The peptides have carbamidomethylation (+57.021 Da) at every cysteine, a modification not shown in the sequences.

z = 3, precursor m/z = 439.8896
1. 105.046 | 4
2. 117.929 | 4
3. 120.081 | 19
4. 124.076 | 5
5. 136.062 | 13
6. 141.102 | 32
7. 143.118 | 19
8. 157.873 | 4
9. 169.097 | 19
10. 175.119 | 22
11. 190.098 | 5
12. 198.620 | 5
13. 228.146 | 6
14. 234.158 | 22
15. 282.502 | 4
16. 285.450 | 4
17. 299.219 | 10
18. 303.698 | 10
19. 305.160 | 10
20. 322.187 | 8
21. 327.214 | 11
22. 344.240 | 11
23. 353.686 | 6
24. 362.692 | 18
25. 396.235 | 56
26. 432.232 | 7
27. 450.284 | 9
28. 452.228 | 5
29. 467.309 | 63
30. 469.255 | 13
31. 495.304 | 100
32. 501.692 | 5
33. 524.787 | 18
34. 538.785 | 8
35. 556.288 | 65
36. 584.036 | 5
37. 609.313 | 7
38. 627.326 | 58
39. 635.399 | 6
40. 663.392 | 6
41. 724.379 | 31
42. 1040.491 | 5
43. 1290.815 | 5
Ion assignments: none
Sequence: no peptide assigned
Precursor neutral mass: 1316.647 Da

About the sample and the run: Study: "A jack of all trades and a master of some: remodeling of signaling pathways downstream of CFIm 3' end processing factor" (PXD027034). The sample was taken from Homo sapiens. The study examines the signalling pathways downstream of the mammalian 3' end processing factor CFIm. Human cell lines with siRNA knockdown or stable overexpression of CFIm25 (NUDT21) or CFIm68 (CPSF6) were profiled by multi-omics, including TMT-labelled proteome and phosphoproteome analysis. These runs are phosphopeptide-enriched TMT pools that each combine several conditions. Recorded for this sample: material: cultured cells (cell line). The instrument used was Q Exactive HF.